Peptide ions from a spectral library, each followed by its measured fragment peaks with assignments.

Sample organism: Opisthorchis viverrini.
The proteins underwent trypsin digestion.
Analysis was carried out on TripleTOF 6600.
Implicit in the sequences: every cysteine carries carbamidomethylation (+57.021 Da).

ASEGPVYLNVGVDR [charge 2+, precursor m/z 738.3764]
187.071 12 int. EG
345.140 20 b4
355.234 9
383.197 9
389.160 8
414.174 8
440.240 8
443.204 8
446.234 24 y4
470.247 8
501.310 8
523.244 9 b6-H2O
530.299 8
541.259 33 b6
566.321 34 y10++
575.250 8
594.817 12 y11++
608.307 8
611.450 8
659.344 65 y6
676.313 8
694.394 8
702.865 8 y13++
729.833 12
729.880 9
772.425 45 y7
789.412 12
815.438 9
841.449 9
854.458 16
857.753 7
879.425 7
913.453 16 b9-H2O
918.460 8 y8-NH3
935.462 24
935.491 100 y8
935.541 16
936.415 8
936.564 8
949.467 8
977.526 9
1034.551 20 y9
1076.628 8
1131.597 49 y10
1131.654 35
1179.565 8
1188.628 37 y11
1189.651 13
1317.687 7 y12
1475.718 64
2637.231 21
Confidence in the match: 0.99